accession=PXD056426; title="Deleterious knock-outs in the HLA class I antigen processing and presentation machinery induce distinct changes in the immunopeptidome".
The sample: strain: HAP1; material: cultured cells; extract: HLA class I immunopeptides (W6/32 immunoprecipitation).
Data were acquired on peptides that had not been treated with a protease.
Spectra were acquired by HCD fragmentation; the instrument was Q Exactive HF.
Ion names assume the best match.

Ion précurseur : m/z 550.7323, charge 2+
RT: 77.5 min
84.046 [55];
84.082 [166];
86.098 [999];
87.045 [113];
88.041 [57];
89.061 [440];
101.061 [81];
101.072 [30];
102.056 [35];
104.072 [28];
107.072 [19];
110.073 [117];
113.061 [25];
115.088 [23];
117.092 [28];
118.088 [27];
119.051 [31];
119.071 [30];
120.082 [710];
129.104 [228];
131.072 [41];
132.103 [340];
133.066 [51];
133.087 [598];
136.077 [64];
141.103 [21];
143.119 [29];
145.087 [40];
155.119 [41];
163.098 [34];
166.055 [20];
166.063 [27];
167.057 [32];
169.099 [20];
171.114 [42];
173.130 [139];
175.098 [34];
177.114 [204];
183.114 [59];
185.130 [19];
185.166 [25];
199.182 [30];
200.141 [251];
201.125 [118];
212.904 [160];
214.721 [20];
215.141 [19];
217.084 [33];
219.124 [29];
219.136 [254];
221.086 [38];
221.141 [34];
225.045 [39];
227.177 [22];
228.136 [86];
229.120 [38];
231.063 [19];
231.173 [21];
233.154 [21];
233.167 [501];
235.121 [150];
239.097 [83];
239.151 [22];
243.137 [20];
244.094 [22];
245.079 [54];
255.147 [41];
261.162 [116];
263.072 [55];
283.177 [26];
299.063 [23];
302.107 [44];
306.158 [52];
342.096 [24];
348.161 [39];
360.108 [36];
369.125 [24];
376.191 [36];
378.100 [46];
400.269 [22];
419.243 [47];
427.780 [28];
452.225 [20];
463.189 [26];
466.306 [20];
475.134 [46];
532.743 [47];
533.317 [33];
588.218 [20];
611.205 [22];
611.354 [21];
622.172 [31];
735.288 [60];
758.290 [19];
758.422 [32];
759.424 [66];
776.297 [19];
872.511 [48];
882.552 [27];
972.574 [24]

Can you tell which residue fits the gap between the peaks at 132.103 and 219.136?
The observed gap, 87.033, agrees with the residue mass of serine (S), 87.032.

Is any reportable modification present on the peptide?
The answer is yes: oxidation on M7.

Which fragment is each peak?
84.046,Imm-E-18
86.098,Imm-L/I
88.041,Imm-D
102.056,Imm-E
120.082,Imm-F
132.103,y1
201.125,y2-18
219.136,y2
233.167,a2
261.162,b2
342.096,int(DED-18)
348.161,y3-18
360.108,int(DED)
376.191,b3
378.100,int(DDM[+15.9949])
463.189,y4-18
475.134,int(DEDD)
735.288,b6
776.297,y7-64

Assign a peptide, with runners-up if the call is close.
  FLDEDDM[+15.9949]SL (secure)

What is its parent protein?
Ankyrin repeat and LEM domain-containing protein 2 (ANKLE2, Q86XL3), residues 640 to 648.

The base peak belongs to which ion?
m/z 86.098 = Imm-L/I; the immonium ion of leucine or isoleucine.

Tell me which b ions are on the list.
b2, b3 and b6.